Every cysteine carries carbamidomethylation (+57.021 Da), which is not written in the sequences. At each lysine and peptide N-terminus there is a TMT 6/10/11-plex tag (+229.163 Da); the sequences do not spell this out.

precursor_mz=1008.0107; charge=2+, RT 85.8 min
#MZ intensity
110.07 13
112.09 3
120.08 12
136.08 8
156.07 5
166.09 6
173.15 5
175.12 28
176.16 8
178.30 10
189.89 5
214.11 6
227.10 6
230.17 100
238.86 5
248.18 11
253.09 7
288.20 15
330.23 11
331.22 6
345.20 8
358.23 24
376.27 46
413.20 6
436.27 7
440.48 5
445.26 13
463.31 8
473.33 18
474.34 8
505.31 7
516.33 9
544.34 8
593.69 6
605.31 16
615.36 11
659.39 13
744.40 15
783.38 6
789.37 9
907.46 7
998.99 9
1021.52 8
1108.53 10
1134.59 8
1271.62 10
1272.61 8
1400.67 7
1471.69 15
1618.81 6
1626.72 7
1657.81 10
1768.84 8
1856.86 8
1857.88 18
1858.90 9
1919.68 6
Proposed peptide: QSVAEYNIFEGMELR [99%]
Chemical formula: C86[13C]4H140N21[15N]O28S
Calculated monoisotopic mass: 2014.0033 Da
Precursor error: +1.8 ppm
Share of listed intensity explained: 53%
Protein match: Dihydropyrimidinase-related protein 3 (Dpysl3, Q62188)
Position in protein: 426-440
Measured neutral mass: 2014.007 Da
Termini: one end was not made by the enzyme
Order taken from the database: F9-E10, G11-E13
Peak annotations:
  112.09 imm R-NH3
  120.08 imm F
  136.08 imm Y
  175.12 y1
  230.17 tag ion
  288.20 y2
  330.23 a1
  358.23 b1
  445.26 b2
  516.33 a3
  544.34 b3
  605.31 y5
  615.36 b4
  744.40 b5
  907.46 b6
  998.99 parent-H2O(2+)
  1021.52 b7
  1108.53 y9
  1134.59 b8
  1271.62 y10
  1400.67 y11
  1471.69 y12
  1657.81 y14

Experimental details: The study covers Homo sapiens and Mus musculus. Recorded for this sample: method: TMT isobaric labelling, high pH reversed-phase fractionation, nanoLC-MS/MS DDA; fraction: fraction 11. Peptides were generated by digestion with trypsin. Precursor fragmentation: HCD.